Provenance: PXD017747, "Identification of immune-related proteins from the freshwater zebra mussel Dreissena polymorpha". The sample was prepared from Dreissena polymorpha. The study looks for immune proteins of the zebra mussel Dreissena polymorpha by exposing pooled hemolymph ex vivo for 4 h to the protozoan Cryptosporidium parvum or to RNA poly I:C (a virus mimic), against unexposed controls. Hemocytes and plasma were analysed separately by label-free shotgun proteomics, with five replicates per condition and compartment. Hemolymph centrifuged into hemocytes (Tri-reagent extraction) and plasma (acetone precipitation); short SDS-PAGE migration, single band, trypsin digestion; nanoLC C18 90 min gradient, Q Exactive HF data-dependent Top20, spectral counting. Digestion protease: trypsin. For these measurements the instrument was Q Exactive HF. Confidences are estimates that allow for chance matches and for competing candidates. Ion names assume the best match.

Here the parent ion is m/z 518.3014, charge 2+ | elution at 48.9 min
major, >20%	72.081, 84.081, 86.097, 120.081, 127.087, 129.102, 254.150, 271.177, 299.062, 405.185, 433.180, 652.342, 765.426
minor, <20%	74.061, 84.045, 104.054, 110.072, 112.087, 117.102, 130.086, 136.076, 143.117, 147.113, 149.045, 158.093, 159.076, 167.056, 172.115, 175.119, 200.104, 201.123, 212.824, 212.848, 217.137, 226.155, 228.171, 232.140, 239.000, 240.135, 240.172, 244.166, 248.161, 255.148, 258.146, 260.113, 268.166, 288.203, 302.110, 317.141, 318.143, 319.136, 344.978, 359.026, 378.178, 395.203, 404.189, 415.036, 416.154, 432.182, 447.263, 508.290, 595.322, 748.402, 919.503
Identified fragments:
ion	m/z
y1	175.12
y2	232.14
y3	395.20
y4	508.29
y5	595.32
y6	652.34
y7	765.43
b2	271.18
y1-NH3	158.09
y3-NH3	378.18
y7-NH3	748.40
y8-NH3	919.50
b2-NH3	254.15
internal SL	201.12
internal LGS-H2O	240.14
internal LGS	258.15
immonium V	72.08
immonium L/I	86.10
immonium R-NH3	112.09
immonium Y	136.08
Call: VK(carb)LGSLYGR (65%); or (carb)-VKLGSLYGR (20%)
Protein: Transglutaminase-like domain-containing protein (DPMN_165243, A0A9D4EVQ6); Protein's organism: Dreissena polymorpha